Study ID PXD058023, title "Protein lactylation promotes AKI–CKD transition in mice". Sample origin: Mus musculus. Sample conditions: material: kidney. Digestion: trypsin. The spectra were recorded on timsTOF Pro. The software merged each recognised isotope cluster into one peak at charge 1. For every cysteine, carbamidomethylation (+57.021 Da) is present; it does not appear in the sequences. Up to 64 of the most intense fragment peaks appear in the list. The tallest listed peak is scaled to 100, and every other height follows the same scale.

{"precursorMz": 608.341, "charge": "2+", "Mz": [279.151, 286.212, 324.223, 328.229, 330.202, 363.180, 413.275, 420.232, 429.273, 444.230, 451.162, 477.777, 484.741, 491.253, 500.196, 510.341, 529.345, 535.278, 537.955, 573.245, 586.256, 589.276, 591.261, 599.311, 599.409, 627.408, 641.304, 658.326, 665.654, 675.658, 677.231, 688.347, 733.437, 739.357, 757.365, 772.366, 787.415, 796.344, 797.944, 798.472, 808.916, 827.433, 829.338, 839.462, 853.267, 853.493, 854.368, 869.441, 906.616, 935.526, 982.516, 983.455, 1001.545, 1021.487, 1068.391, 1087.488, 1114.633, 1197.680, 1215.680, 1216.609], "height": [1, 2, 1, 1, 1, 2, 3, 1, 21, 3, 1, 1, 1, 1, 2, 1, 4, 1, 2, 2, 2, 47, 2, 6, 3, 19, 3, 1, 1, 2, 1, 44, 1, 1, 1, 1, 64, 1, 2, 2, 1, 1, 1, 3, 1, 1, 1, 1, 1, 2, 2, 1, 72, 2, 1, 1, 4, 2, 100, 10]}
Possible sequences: {"TLK[hydroxyisobutyryl]VVPEGMR": "90%"}
Mods: hydroxyisobutyrylation on K3; Molecular formula: C53H94N14O16S; Monoisotopic mass: 1214.6693 Da; Protein match: Complement C3 (C3, P01027); Protein positions: 928-937; Organism: Mus musculus; Measured neutral mass: 1214.667 Da; Order taken from the database: P6-E7, G8-R10
Annotation: 363.180 -> y3 | 589.276 -> y5 | 688.347 -> y6 | 787.415 -> y7 | 1001.545 -> y8 | 1114.633 -> y9 | 429.273 -> b3 | 627.408 -> b5 | 853.493 -> b7 | 599.409 -> a5 | 1215.680 -> p | 413.275 -> internal K[hydroxyisobutyryl]VV